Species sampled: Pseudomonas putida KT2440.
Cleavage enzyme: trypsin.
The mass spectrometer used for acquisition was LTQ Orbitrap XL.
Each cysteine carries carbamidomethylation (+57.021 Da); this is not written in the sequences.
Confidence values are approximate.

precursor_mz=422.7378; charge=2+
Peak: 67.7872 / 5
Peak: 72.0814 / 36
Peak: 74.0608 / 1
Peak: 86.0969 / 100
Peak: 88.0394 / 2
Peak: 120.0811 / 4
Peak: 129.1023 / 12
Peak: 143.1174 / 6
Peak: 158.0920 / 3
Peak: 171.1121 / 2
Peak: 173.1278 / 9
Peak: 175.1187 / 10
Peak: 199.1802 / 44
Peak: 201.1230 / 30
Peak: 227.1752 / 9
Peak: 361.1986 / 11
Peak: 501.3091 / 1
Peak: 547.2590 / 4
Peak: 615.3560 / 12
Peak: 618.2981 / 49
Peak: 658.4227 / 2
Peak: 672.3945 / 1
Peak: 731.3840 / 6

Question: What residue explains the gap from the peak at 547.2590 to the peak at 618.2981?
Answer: The residue mass of alanine (A) is 71.0371, which matches the gap of 71.0391.

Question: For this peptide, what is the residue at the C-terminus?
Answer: Arginine, i.e. R.

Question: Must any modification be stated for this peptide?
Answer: The answer is no.

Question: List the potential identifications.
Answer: IIAGEWR
Posterior probability: 95%
Alternative assignments: none found

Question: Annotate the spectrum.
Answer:
y1 175.12
y2 361.20
y4 547.26
y5 618.30
y6 731.38
b2 227.18
y1-NH3 158.09
a2 199.18
imm. L/I 86.10

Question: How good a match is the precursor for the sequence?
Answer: We calculate m/z 422.7374, so the error is +0.9 ppm.

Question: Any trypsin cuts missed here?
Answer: Count: 0.

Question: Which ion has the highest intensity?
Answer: Peak at m/z 86.0969, assigned imm. L/I: the immonium ion of leucine or isoleucine.